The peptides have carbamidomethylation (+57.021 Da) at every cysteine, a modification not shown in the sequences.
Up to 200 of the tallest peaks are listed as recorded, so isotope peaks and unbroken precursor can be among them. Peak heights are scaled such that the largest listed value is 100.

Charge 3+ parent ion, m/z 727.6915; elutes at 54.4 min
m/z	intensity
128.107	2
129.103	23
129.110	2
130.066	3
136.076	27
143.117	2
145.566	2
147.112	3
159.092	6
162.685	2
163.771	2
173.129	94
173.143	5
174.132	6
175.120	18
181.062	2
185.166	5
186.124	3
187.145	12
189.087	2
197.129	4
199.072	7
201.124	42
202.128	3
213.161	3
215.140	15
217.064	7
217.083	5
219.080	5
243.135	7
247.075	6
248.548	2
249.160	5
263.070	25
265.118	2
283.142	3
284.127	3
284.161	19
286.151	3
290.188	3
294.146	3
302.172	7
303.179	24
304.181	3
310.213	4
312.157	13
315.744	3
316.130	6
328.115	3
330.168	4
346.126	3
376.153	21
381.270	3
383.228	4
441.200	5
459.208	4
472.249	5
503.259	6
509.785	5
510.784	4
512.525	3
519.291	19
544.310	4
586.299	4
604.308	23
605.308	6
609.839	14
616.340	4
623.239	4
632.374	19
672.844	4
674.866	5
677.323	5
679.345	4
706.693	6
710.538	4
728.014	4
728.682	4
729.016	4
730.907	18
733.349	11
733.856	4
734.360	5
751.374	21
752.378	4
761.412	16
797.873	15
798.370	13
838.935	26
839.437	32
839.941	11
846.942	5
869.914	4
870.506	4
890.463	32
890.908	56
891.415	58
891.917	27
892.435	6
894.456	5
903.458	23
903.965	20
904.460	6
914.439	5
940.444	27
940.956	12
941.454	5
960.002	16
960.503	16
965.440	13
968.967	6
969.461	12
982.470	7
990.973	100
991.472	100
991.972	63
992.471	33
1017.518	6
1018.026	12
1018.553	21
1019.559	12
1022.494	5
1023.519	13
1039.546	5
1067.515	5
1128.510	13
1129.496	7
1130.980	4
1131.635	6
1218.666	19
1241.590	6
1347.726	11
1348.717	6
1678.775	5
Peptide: M[+15.9949]DLESQ[+0.9840]IESLKEELGSLSR (0.98)
Modifications: oxidation on M1 and deamidation on Q6
Error: +0.4 ppm
Bond coverage: 14 of 18
Protein match: Phakinin (BFSP2, Q13515)
Location: 221-239
Measured neutral mass: 2180.053 Da
Explained peaks: y1 at 175.120; y5 at 519.291; y6 at 632.374; y7 at 761.412; y8 at 890.463; y9 at 1018.553; y9^2+ at 509.785; y10 at 1131.635; y11 at 1218.666; y11^2+ at 609.839; y12 at 1347.726; y13^2+ at 730.907; y15^2+ at 838.935; y16^2+ at 903.458; y17^2+ at 960.002; y18^2+ at 1017.518; b2 at 263.070; b3 at 376.153; y16-H2O^2+ at 894.456; b2-CH4SO at 199.072; b3-CH4SO at 312.157; b4-CH4SO at 441.200; int(ESQ[+0.9840]-H2O) at 328.115; int(LES) at 330.168; int(ESQ[+0.9840]) at 346.126; int(LESQ[+0.9840]) at 459.208; y15^2+ isotope at 839.437; y15^2+ 2nd isotope at 839.941; y16^2+ isotope at 903.965; y16^2+ 2nd isotope at 904.460; y17^2+ isotope at 960.503; y18^2+ isotope at 1018.026; y9 isotope at 1019.559

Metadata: This sample is of Homo sapiens origin. The proteins were cleaved with trypsin. The mass spectrometer used was Q Exactive, with HCD as the fragmentation method.